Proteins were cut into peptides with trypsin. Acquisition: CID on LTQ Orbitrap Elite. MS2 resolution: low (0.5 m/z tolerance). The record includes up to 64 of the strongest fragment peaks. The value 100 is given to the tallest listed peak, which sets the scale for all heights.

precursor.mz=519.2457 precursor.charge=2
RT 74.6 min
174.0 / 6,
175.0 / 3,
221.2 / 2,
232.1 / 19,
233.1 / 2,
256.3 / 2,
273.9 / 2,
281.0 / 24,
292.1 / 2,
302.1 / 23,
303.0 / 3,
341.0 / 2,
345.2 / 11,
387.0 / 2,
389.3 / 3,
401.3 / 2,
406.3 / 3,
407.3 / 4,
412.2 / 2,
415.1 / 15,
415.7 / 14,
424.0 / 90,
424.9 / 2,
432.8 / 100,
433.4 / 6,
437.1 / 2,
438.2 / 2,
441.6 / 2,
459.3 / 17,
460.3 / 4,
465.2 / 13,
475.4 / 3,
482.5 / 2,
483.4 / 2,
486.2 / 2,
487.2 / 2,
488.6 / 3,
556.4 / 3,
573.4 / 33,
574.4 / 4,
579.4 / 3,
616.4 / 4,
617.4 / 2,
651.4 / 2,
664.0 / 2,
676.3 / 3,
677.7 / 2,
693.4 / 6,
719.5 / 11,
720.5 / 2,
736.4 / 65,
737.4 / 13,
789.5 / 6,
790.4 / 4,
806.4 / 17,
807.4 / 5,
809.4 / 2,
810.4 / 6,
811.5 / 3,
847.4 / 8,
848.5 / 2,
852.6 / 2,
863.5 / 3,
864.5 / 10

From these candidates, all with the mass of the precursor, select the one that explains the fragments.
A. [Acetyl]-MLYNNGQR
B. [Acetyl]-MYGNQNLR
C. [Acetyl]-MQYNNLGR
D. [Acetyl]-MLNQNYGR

[Acetyl]-MQYNNLGR, choice C. Count of matched b and y ions: 6 for A, 5 for B, 15 for C and 8 for D.

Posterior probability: 0.99
Matched peaks: y7^2+ = 432.8, y6 = 736.4, y5 = 573.4, b2 = 302.1, y2 = 232.1, y4 = 459.3, b6 = 806.4, b3 = 465.2, y6 13C = 737.4, y6-NH3 = 719.5, y3 = 345.2, y7 = 864.5, y7-NH3 = 847.4, b1 = 174.0, b5 = 693.4, b6-NH3 = 789.5, b6 13C = 807.4, y5 13C = 574.4, y4 13C = 460.3, b6-NH3 13C = 790.4, b5-NH3 = 676.3, b4 = 579.4, b7 = 863.5, y6-NH3 13C = 720.5, y7-NH3 13C = 848.5